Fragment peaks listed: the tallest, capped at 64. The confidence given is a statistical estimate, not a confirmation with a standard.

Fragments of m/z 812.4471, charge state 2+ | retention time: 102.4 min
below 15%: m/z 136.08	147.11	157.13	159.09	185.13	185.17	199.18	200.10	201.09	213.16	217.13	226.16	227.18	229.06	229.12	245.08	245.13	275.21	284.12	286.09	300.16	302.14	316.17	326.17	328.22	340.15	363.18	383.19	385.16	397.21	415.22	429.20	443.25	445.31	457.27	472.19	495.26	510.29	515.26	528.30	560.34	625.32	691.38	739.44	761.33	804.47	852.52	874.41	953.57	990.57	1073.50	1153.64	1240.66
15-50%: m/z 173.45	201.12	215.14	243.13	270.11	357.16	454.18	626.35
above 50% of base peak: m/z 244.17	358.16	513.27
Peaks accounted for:
147.11 y1
244.17 y2
513.27 y5
626.35 y6
739.44 y7
852.52 y8
953.57 y9
1153.64 y11
691.38 y13++
243.13 b2
358.16 b3
226.16 y2-H2O
495.26 y5-H2O
340.15 b3-H2O
215.14 a2
157.13 int IA-CO
185.13 int IA
199.18 int IL-CO
201.09 int AE
201.12 int DI-CO
227.18 int IL
229.12 int DI
245.08 int ED
270.11 int PGD
284.12 int AET-H2O
300.16 int DIA
302.14 int AET
328.22 int TIL
383.19 int LPGD
415.22 int IAET
429.20 int EDIA
457.27 int ETIL
Proposed sequence: LEDIAETILLPGDPK (almost certain, 99%)
Elemental formula: C73H122N16O25
Monoisotopic mass: 1622.8767 Da
Explained intensity: 65%
Backbone bonds with an ion: 10 of 14
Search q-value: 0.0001
Precursor neutral mass: 1622.880 Da
Stretches of unproven order: L1-E2, A5-E6, P11-D13

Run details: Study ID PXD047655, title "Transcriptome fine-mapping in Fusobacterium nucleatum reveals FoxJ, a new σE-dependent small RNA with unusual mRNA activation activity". Taxonomy: Fusobacterium nucleatum subsp. nucleatum ATCC 23726. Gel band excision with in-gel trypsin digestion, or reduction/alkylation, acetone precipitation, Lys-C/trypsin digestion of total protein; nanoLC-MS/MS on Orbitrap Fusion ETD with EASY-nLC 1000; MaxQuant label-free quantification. Conditions of this sample: strain: ATCC 23726; material: cells; genome: NZ_CP028109.1. The sample was digested using trypsin. How were the spectra acquired? On Orbitrap Fusion, using HCD.